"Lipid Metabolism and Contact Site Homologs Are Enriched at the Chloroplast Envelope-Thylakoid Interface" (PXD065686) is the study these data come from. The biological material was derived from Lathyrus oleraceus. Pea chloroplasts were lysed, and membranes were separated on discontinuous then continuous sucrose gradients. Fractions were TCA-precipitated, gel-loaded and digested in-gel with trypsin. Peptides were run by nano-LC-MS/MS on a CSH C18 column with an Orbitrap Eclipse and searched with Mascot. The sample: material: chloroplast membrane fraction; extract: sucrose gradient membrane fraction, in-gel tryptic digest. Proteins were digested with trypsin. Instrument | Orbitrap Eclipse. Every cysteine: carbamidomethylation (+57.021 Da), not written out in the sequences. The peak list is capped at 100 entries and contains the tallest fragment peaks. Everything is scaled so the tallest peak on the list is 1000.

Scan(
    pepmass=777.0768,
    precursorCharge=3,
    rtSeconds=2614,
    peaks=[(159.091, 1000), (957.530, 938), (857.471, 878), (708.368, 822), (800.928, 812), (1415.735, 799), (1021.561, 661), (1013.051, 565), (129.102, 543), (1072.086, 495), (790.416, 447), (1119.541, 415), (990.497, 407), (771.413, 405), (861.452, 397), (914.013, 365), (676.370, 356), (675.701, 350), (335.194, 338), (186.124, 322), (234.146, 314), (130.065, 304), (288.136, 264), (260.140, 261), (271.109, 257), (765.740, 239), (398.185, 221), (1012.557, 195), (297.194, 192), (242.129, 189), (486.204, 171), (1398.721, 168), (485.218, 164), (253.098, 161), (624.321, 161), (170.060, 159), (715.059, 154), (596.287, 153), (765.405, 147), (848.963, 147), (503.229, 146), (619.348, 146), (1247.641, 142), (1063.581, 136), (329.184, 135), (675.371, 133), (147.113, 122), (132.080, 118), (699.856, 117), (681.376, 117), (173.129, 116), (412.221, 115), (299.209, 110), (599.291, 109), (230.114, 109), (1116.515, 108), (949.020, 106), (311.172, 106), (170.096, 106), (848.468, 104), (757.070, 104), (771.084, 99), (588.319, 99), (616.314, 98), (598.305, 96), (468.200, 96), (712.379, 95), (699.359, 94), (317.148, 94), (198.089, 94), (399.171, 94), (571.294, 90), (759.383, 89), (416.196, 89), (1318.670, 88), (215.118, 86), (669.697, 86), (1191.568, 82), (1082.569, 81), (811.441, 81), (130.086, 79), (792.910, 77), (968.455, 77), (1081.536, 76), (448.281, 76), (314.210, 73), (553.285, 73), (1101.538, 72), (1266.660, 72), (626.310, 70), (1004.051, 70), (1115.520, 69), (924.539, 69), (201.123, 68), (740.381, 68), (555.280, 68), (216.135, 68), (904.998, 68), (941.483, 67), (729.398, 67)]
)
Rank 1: WTQSLLGKPAKEEANGGNLTSK
Assignment confidence: almost certain, 99%
PTMs: none | Elemental formula: C101H165N29O34 | Calculated mass: 2328.2074 Da | Cleavages seen: 19 of 21 | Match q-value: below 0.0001 | Protein match: Uncharacterized protein (KIW84_053031, A0A9D5AG35) | Protein positions: 116-137 | Protein's organism: Pisum sativum | Precursor neutral mass: 2328.209 Da | Order not shown by the fragments: G7-K8, G17-N18
Labelled peaks: {"y1+": 147.11, "y2+": 234.15, "y3+": 335.19, "y4+": 448.28, "y6+": 619.35, "y7+": 676.37, "y8+": 790.42, "y9+": 861.45, "y10+": 990.50, "y11+": 1119.54, "y12+": 1247.64, "y12++": 624.32, "y13+": 1318.67, "y14+": 1415.74, "y14++": 708.37, "y16++": 800.93, "y17++": 857.47, "y18++": 914.01, "y19++": 957.53, "y20++": 1021.56, "y20+++": 681.38, "y21++": 1072.09, "y21+++": 715.06, "b2+": 288.14, "b3+": 416.20, "b4+": 503.23, "b5+": 616.31, "b6+": 729.40, "b18++": 941.48, "y1-NH3+": 130.09, "y2-H2O+": 216.14, "y11-H2O+": 1101.54, "y14-NH3+": 1398.72, "y14-H2O++": 699.36, "y14-NH3++": 699.86, "y17-H2O++": 848.47, "y17-NH3++": 848.96, "y18-H2O++": 905.00, "y19-NH3++": 949.02, "y20-H2O++": 1012.56, "y20-NH3++": 1013.05, "y21-NH3++": 1063.58, "b3-H2O+": 398.19, "b3-NH3+": 399.17, "b4-H2O+": 485.22, "b4-NH3+": 486.20, "b5-H2O+": 598.31, "b5-NH3+": 599.29, "b6-NH3+": 712.38, "a2+": 260.14, "a5+": 588.32, "precursor-H2O+++": 771.08, "precursor-NH3+++": 771.41, "GK internal": 186.12, "KPA internal": 297.19, "LGK internal": 299.21, "QSL-H2O internal": 311.17, "SLL internal": 314.21, "TQS internal": 317.15, "QSL internal": 329.18, "PAKEE internal": 555.28, "Imm-W": 159.09}